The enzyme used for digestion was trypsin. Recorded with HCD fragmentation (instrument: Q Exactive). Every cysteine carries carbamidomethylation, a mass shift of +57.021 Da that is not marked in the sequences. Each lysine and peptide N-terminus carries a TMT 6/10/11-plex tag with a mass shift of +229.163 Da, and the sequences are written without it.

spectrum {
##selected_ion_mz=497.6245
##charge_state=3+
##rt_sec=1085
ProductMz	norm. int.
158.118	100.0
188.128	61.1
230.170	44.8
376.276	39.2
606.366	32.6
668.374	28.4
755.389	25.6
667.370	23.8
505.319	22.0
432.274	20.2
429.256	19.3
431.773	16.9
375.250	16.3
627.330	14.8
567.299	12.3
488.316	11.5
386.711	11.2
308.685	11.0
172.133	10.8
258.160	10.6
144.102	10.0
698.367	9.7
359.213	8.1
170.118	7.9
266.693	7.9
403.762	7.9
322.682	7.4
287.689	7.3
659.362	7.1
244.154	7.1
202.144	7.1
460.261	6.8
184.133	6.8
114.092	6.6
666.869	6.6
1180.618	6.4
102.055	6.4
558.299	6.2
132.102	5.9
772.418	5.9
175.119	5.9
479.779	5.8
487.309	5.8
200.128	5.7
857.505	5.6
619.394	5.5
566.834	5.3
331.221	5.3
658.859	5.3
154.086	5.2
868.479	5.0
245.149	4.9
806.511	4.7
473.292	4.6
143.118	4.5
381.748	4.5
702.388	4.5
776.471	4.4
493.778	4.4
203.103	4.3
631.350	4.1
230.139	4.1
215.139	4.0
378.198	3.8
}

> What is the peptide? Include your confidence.
EREAGITEK [almost certain]

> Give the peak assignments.
102.055  imm E
230.170  whole tag
258.160  b2++
322.682  b3++
331.221  a1
359.213  b1
376.276  y1
378.198  b5-NH3++
386.711  b5++
479.779  y7-H2O++
487.309  y2-H2O
493.778  b7++
505.319  y2
558.299  b8++
566.834  y8++
606.366  y3
627.330  b3-NH3
698.367  b4-NH3
755.389  b5-NH3
772.418  b5
776.471  y5
868.479  b6-NH3

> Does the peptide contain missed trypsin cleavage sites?
Yes; the enzyme missed 1, after R2.